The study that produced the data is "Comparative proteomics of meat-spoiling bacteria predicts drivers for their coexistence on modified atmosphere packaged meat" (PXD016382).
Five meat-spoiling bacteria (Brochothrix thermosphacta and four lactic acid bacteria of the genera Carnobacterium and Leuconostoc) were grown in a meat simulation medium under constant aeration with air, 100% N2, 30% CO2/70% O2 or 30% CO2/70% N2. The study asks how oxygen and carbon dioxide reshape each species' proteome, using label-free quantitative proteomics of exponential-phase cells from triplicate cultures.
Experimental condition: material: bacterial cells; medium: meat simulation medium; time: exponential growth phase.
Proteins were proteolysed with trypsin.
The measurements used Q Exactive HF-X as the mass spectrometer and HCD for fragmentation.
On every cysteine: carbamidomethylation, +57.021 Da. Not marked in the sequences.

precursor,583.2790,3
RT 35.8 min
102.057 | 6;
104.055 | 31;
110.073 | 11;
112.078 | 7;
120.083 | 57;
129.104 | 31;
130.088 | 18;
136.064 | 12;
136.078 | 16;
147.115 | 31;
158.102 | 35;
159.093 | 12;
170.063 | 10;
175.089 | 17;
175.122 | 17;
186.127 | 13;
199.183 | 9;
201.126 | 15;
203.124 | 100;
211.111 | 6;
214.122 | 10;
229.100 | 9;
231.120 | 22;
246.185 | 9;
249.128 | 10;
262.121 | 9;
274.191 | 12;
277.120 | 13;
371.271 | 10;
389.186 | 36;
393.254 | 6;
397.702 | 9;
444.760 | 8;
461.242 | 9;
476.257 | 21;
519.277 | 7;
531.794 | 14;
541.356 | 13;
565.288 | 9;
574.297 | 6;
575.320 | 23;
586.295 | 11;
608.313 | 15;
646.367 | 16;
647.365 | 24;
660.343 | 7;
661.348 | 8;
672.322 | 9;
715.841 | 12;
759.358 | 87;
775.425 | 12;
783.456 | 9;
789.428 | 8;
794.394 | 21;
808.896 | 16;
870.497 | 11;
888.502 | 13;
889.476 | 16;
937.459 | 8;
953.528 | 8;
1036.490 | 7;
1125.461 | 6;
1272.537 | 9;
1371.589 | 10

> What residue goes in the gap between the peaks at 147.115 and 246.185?
A difference of 99.070 is observed; it matches valine (V), residue mass 99.068.

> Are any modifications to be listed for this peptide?
No modification to report.

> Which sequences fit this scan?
{"MVSSGDNYSREEFVK": 0.99}

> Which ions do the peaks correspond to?
E immonium 102.06, M immonium 104.06, F immonium 120.08, y1-H2O 129.10, y1-NH3 130.09, Y immonium 136.08, y1 147.12, a2 203.12, b2 231.12, y2 246.19, int EF-CO 249.13, int EF 277.12, y3 393.25, y9 2+ 586.30, y11 2+ 672.32, y12 2+ 715.84, y13 2+ 759.36, y6-H2O 789.43, y14 2+ 808.90